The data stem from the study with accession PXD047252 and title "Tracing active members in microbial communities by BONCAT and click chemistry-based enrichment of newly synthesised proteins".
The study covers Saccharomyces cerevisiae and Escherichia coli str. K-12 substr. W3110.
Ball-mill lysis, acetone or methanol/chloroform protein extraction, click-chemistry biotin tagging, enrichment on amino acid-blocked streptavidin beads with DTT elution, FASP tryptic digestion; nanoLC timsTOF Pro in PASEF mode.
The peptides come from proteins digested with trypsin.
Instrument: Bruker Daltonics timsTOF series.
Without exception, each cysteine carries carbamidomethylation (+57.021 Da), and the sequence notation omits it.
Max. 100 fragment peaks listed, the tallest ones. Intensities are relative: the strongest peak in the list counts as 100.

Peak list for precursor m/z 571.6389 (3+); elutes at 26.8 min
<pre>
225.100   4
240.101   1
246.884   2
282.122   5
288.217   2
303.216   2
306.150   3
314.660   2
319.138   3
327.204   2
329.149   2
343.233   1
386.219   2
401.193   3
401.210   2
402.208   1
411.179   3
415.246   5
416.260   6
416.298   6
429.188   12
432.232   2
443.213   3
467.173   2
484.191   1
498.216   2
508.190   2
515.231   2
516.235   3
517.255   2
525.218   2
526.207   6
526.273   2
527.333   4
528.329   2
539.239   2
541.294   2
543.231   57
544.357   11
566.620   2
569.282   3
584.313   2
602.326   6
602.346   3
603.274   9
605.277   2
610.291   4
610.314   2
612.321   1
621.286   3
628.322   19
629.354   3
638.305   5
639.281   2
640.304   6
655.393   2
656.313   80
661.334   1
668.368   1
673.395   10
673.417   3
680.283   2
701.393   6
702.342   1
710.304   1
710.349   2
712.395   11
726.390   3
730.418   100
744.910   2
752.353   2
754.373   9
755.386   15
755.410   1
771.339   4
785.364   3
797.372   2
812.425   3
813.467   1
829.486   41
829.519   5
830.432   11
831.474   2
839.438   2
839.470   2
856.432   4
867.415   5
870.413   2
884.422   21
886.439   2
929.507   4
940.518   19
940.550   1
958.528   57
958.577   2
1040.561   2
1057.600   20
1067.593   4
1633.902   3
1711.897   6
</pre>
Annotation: y6 (730.42), b6 (656.31), b5 (543.23), y8 (958.53), y7 (829.49), b8 (884.42), y9 (1057.60), y8-H2O (940.52), a6 (628.32), b7 (755.39), b4 (429.19), y4 (544.36), y5 (673.40), b5-NH3 (526.21), b12-H2O++ (640.30), y3 (416.30), b3 (282.12), b8-NH3 (867.42), y7++ (415.25), b6-H2O (638.31), b2 (225.10), y4-NH3 (527.33), a8 (856.43), int GFN (319.14), a4 (401.19), b4-H2O (411.18), y13++ (744.91), b6-NH3 (639.28), y5-H2O (655.39), int NIV (327.20), y9-NH3 (1040.56), b5-H2O (525.22), y2 (303.22)
Peptide call: SHGFNIVEVGEQIRK, probability 99%
Bonds covered: 12 of 14
Source protein: Ketol-acid reductoisomerase (NADP(+)) (ilvC, P58256)
Protein positions: 131-145
Precursor neutral mass: 1711.895 Da